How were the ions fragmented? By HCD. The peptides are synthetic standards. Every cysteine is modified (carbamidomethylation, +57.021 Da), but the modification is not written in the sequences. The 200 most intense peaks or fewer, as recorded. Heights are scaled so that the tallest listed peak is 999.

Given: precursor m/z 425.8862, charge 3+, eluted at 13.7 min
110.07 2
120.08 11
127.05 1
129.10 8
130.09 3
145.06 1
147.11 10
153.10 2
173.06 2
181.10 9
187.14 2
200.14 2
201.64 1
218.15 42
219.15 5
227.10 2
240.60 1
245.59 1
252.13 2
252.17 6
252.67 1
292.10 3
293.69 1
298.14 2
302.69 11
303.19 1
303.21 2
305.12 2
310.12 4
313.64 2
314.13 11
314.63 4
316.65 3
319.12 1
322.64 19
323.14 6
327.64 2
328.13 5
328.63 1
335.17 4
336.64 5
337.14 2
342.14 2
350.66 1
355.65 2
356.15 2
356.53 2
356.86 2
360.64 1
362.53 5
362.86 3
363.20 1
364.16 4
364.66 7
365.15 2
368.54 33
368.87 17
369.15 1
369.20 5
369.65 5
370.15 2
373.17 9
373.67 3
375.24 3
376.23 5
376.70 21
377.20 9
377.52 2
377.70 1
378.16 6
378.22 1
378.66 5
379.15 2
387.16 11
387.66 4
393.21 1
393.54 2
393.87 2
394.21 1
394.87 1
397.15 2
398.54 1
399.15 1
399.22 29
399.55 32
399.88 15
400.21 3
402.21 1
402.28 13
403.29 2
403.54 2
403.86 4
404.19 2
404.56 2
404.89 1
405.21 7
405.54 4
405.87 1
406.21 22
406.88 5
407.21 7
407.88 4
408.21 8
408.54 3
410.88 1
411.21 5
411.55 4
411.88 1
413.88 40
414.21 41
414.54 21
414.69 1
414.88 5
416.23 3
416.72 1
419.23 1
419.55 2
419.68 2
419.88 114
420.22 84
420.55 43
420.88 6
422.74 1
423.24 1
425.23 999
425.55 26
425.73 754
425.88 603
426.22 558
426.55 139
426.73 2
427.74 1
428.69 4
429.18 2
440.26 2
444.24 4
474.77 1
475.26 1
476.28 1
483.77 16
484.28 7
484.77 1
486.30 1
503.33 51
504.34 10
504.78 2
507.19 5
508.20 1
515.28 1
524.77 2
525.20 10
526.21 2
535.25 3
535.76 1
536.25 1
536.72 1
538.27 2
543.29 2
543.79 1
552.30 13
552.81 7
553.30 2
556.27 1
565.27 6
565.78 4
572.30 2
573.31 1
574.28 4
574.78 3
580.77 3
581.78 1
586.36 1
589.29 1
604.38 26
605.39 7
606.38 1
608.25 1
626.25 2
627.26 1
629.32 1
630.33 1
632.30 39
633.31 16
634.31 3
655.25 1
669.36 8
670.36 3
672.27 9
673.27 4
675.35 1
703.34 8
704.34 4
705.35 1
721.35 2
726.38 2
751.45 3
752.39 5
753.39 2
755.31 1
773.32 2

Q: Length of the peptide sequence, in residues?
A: 11 residues in total.

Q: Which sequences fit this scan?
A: {"GDHSQFTTVRK": "99%"}

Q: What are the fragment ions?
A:
m/z 147.11: y1
m/z 303.21: y2
m/z 402.28: y3
m/z 201.64: y3²⁺
m/z 503.33: y4
m/z 252.17: y4²⁺
m/z 604.38: y5
m/z 302.69: y5²⁺
m/z 751.45: y6
m/z 376.23: y6²⁺
m/z 440.26: y7²⁺
m/z 483.77: y8²⁺
m/z 552.30: y9²⁺
m/z 368.54: y9³⁺
m/z 406.88: y10³⁺
m/z 173.06: b2
m/z 310.12: b3
m/z 397.15: b4
m/z 525.20: b5
m/z 672.27: b6
m/z 336.64: b6²⁺
m/z 773.32: b7
m/z 387.16: b7²⁺
m/z 565.27: b10²⁺
m/z 129.10: y1-H2O
m/z 130.09: y1-NH3
m/z 486.30: y4-NH3
m/z 293.69: y5-H2O²⁺
m/z 474.77: y8-H2O²⁺
m/z 475.26: y8-NH3²⁺
m/z 543.29: y9-H2O²⁺
m/z 292.10: b3-H2O
m/z 507.19: b5-H2O
m/z 655.25: b6-NH3
m/z 327.64: b6-H2O²⁺
m/z 328.13: b6-NH3²⁺
m/z 755.31: b7-H2O
m/z 378.16: b7-H2O²⁺
m/z 378.66: b7-NH3²⁺
m/z 428.69: b8-H2O²⁺
m/z 556.27: b10-H2O²⁺
m/z 145.06: a2
m/z 369.15: a4
m/z 419.88: prec-H2O³⁺
m/z 425.88: prec³⁺
m/z 110.07: immonium H
m/z 120.08: immonium F
m/z 252.67: y4²⁺ isotope
m/z 303.19: y5²⁺ isotope
m/z 328.63: b6-NH3²⁺ isotope
m/z 337.14: b6²⁺ isotope
m/z 368.87: y9³⁺ isotope
m/z 369.20: y9³⁺ 2nd isotope
m/z 387.66: b7²⁺ isotope
m/z 403.29: y3 isotope
m/z 407.21: y10³⁺ isotope
m/z 420.22: prec-H2O³⁺ isotope
m/z 420.55: prec-H2O³⁺ 2nd isotope
m/z 426.22: prec³⁺ isotope
m/z 426.55: prec³⁺ 2nd isotope
m/z 429.18: b8-H2O²⁺ isotope
m/z 484.28: y8²⁺ isotope
m/z 484.77: y8²⁺ 2nd isotope
m/z 508.20: b5-H2O isotope
m/z 526.21: b5 isotope
m/z 543.79: y9-H2O²⁺ isotope
m/z 552.81: y9²⁺ isotope
m/z 553.30: y9²⁺ 2nd isotope
m/z 565.78: b10²⁺ isotope
m/z 605.39: y5 isotope
m/z 606.38: y5 2nd isotope
m/z 673.27: b6 isotope